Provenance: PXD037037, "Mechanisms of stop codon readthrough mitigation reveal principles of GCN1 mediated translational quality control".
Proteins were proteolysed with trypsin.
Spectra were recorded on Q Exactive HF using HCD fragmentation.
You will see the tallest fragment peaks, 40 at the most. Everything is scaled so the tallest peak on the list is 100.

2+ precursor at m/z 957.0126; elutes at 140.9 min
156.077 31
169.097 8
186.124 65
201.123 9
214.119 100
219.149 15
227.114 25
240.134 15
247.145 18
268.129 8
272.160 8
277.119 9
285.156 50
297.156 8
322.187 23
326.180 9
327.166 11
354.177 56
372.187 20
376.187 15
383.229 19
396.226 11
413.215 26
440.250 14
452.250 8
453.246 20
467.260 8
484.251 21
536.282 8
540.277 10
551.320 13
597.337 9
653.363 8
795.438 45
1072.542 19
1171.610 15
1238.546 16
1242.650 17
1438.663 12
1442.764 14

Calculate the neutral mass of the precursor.
The calculation (m/z − 1.00728) × 2 returns 1912.011 Da.

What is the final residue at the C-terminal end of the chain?
Histidine, H.

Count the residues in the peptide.
19 residues.

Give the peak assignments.
156.08 y1, 186.12 a2, 201.12 int. SL, 214.12 b2, 227.11 y2, 268.13 b3-NH3, 272.16 int. SLA, 285.16 b3, 326.18 y3, 354.18 b4-H2O, 372.19 b4, 383.23 int. PTLA, 413.22 y4, 453.25 b5-H2O, 484.25 y5, 540.28 b6-H2O, 597.34 y6, 653.36 b7-H2O, 795.44 y8, 1072.54 y10, 1171.61 y11, 1242.65 y12, 1442.76 y14

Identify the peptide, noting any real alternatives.
NVASVSLAVNYPTLASVAH
ID confidence: 99%

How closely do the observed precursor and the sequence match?
Error +2.7 ppm vs. calculated m/z 957.0100.

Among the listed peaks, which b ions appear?
b2, b3 and b4.

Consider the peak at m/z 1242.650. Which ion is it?
m/z 1242.650 corresponds to y12, i.e. the last 12 residues (AVNYPTLASVAH), charge 1+.